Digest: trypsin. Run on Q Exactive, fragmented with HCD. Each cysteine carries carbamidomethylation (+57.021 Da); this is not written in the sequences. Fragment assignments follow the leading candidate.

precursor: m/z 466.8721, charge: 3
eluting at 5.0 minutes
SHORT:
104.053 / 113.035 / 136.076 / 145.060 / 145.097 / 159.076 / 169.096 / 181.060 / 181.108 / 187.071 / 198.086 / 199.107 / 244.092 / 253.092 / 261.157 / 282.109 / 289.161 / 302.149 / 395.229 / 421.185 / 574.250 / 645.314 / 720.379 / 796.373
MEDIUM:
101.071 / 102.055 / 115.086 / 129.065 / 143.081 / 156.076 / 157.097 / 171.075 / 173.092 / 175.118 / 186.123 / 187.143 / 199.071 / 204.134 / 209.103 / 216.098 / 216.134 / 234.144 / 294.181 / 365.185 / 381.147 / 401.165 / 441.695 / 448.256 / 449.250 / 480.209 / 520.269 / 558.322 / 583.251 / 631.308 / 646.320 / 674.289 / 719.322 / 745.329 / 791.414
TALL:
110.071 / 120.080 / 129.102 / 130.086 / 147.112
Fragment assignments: {"y1 +K": 147.112, "y2 +S": 234.144, "y3 +M": 365.185, "y4 +D": 480.209, "y6 +GH": 674.289, "y7 +A": 745.329, "y8++ +H": 441.695, "b2 +TN": 216.098, "y1-H2O": 129.102, "y1-NH3": 130.086, "y2-H2O": 216.134, "y11-H2O++": 583.251, "b2-H2O": 198.086, "b2-NH3": 199.071, "internal AGHD": 381.147, "Imm-E": 102.055, "Imm-M": 104.053, "Imm-H": 110.071}
Possible identities:
1) TNETAHAGHDMSK 99%
Chemical formula: C55H87N19O22S
Calculated mass: 1397.5994 Da
Error: -3.5 ppm
Bond coverage: 8 of 12
Order not fixed by the main ion series: T1-N2, E3-A5, G8-H9